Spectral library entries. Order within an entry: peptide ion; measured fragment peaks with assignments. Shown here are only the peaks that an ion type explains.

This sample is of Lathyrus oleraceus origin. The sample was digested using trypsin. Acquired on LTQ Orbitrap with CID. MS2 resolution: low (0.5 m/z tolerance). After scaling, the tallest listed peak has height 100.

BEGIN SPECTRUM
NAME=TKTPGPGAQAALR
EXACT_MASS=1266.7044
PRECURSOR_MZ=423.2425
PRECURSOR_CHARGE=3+
mz  RelativeIntensity (%)  Ion
175.07  8.2  y1
230.17  22.4  b2
279.82  8.9  y5++
288.21  9.6  y2
291.79  8.1  b6++
320.23  8.9  b7++
331.19  25.0  b3
355.82  52.1  b8++
359.22  48.9  y3
392.37  30.9  y8++
410.72  64.1  b9-H2O++
430.26  25.1  y4
446.44  36.7  b10-H2O++
455.38  22.7  b10++
469.47  99.4  y10++
519.99  100.0  y11++
558.35  50.2  y5
559.39  9.6  y5 isotope
686.45  11.1  y7
710.33  10.3  b8
END SPECTRUM
Estimated probability: 0.99

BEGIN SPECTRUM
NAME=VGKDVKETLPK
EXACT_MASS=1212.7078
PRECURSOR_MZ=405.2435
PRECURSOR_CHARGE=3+
mz  RelativeIntensity (%)  Ion
128.98  42.5  a2 or y1-H2O
226.16  17.1  y2-H2O
244.09  35.0  y2
285.22  29.9  b3 or y5-H2O++
314.17  9.8  b6++
357.14  14.9  y3
358.36  37.0  y6++
378.60  14.2  b7++
382.18  100.0  b4-H2O
383.26  25.6  b4-H2O isotope
400.19  53.3  b4
458.20  33.8  y4
465.24  8.9  y8++
485.89  14.4  b9++
529.53  13.9  y9++
558.01  59.6  y10++
587.32  69.7  y5
588.35  23.9  y5 isotope
715.46  7.7  y6
END SPECTRUM
Estimated probability: 0.99

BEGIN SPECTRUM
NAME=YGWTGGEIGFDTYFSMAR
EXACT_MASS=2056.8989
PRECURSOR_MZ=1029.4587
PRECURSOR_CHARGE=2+
mz  RelativeIntensity (%)  Ion
464.27  10.3  y4
604.33  4.6  b6-H2O
611.29  14.1  y5
612.36  6.4  y5 isotope
733.30  17.1  b7-H2O
734.36  5.6  b7-H2O isotope
751.33  4.8  b7
774.32  16.0  y6
775.34  5.2  y6 isotope
836.40  5.3  a8
846.36  32.8  b8-H2O
847.34  17.7  b8-H2O isotope
864.31  14.4  b8
865.36  7.0  b8 isotope
875.41  20.7  y7
876.40  9.3  y7 isotope
903.36  6.2  b9-H2O
904.40  7.2  b9-NH3
919.62  13.6  y16++
921.45  4.8  b9
990.45  26.8  y8
991.41  15.8  y8 isotope
1050.42  5.9  b10-H2O
1137.37  24.3  y9
1138.44  14.6  y9 isotope
1183.42  8.0  b11
1194.45  100.0  y10
1195.47  70.2  y10 isotope
1307.53  38.1  y11
1308.53  32.1  y11 isotope
1436.49  6.7  y12
1493.67  10.7  y13
1494.66  8.2  y13 isotope
1550.62  19.8  y14
1551.64  18.9  y14 isotope
1651.66  9.3  y15
1652.61  10.5  y15 isotope
END SPECTRUM
Estimated probability: 0.99